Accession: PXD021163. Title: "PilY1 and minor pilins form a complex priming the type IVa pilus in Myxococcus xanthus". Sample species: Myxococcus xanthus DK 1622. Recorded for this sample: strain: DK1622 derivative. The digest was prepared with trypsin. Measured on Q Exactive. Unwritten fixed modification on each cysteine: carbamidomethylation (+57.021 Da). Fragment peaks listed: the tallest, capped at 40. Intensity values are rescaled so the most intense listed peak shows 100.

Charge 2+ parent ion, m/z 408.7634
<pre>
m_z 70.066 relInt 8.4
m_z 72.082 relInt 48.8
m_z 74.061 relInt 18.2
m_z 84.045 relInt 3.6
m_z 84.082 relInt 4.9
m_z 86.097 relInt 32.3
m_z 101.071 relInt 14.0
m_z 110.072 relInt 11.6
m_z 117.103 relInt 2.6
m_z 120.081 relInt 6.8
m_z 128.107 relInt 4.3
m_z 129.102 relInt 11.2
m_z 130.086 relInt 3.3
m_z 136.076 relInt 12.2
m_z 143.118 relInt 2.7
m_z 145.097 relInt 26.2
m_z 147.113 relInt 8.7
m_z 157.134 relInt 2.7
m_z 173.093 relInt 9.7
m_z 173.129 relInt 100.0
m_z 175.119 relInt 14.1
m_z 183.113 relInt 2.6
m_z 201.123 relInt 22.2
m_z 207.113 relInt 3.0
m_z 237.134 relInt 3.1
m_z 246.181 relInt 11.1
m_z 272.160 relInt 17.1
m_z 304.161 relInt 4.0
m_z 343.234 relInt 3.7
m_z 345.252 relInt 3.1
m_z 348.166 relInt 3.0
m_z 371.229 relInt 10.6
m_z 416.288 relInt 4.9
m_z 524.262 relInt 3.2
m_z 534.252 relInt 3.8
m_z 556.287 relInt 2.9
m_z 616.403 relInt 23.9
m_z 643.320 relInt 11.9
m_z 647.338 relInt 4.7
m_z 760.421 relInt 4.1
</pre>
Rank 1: TVSIAVVK, 99%
Modified residues: none | Calculated monoisotopic mass: 815.5117 Da | Share of listed intensity explained: 66% | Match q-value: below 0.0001 | Neutral mass: 815.512 Da
Ion assignments: {"y1": 147.113, "y2": 246.181, "y3": 345.252, "y4": 416.288, "y6": 616.403, "b2": 201.123, "y1-H2O": 129.102, "y1-NH3": 130.086, "b2-H2O": 183.113, "a1": 74.061, "a2": 173.129, "internal-SIA": 272.160, "internal-VSIA": 371.229, "Imm-V": 72.082, "Imm-K-NH3": 84.082, "Imm-L/I": 86.097}